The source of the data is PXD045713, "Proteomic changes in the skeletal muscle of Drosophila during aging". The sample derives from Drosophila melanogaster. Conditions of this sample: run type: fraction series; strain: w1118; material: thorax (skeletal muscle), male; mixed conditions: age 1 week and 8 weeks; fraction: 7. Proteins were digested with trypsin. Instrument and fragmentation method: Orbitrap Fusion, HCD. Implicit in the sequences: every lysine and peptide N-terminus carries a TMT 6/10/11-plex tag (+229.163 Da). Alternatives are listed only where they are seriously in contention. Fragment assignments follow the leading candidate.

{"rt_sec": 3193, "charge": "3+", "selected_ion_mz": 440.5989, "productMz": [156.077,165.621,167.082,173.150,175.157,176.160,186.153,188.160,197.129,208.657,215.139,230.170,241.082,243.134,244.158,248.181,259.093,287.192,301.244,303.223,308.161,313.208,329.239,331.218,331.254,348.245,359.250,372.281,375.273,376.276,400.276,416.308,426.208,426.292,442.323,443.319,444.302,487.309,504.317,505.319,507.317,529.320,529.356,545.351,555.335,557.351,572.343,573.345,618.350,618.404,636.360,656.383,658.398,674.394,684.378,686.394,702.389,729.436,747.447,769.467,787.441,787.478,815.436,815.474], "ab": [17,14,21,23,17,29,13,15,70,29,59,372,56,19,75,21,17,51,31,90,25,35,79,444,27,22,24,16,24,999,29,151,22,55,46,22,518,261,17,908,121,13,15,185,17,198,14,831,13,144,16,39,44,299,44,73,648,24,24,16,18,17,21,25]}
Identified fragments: 376.276 is y1 | 505.319 is y2 | 618.404 is y3 | 747.447 is y4 | 331.218 is b1 | 444.302 is b2 | 573.345 is b3 | 702.389 is b4 | 815.474 is b5 | 359.250 is y1-NH3 | 487.309 is y2-H2O | 244.158 is y2-H2O++ | 729.436 is y4-H2O | 426.292 is b2-H2O | 555.335 is b3-H2O | 684.378 is b4-H2O | 303.223 is a1 | 416.308 is a2 | 545.351 is a3 | 674.394 is a4 | 787.478 is a5 | 215.139 is int(IE-CO) | 241.082 is int(EE-H2O) | 243.134 is int(IE) | 259.093 is int(EE) | 230.170 is whole tag
First choice: TIEELEK (prob. 99%)
Mods: only the fixed ones
Molecular formula: C53[13C]8H104N10[15N]2O19
Theoretical neutral mass: 1318.7750 Da
Error: -0.1 ppm
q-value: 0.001
Precursor neutral mass: 1318.775 Da
Residues whose order the peaks leave open: none